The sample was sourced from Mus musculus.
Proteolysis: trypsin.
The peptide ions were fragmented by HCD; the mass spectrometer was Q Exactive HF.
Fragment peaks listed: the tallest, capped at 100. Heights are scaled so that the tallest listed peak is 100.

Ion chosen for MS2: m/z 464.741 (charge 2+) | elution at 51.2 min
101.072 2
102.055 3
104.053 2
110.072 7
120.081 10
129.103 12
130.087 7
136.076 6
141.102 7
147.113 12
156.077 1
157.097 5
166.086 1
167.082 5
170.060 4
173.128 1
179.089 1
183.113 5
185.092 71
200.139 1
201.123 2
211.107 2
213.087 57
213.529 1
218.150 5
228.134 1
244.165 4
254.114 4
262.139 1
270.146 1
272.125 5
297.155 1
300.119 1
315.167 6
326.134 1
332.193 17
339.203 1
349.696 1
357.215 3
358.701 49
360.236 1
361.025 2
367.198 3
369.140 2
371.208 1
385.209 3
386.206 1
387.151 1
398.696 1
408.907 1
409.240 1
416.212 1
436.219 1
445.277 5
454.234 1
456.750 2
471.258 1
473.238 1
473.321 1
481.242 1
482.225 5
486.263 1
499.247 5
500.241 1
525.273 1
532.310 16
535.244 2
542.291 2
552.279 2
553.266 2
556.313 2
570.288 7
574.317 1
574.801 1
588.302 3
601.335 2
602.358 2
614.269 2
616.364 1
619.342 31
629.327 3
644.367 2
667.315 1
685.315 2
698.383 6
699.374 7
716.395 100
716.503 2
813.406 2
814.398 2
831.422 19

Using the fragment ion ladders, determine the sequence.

The precursor ion at m/z 464.741 carries charge 2+, so its neutral mass is 927.467 Da.

y ions, from the C-terminus, starting at water plus a proton (19.018):
y1 147.113: +128.095 = K
y2 218.150: +71.037 = A
y3 332.193: +114.043 = N
y4 445.277: +113.084 = L/I
y5 532.310: +87.033 = S
y6 619.342: +87.032 = S
y7 716.395: +97.053 = P
y8 831.422: +115.027 = D
Last y ion to whole peptide (MH+): 97.05 = P

The matching sequence is PDPSSINAK, which has a calculated mass of 927.466 Da. Note that the steps do not separate L from I.

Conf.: firm, 99%
Assignments:
y1-H2O: 129.10
y1-NH3: 130.09
y1: 147.11
a2: 185.09
y2-H2O: 200.14
y2-NH3: 201.12
b2: 213.09
y2: 218.15
int(IN): 228.13
int(PSS-H2O): 254.11
int(PSS): 272.13
int(DPS): 300.12
y3-NH3: 315.17
y3: 332.19
y7-H2O²⁺: 349.70
y7²⁺: 358.70
int(PSSI): 385.21
int(SINA): 386.21
int(DPSS): 387.15
y8²⁺: 416.21
y4: 445.28
y5: 532.31
int(PSSINA): 570.29
y6-H2O: 601.34
y6: 619.34
y7-H2O: 698.38
y7-NH3: 699.37
y7: 716.40
y8-H2O: 813.41
y8-NH3: 814.40
y8: 831.42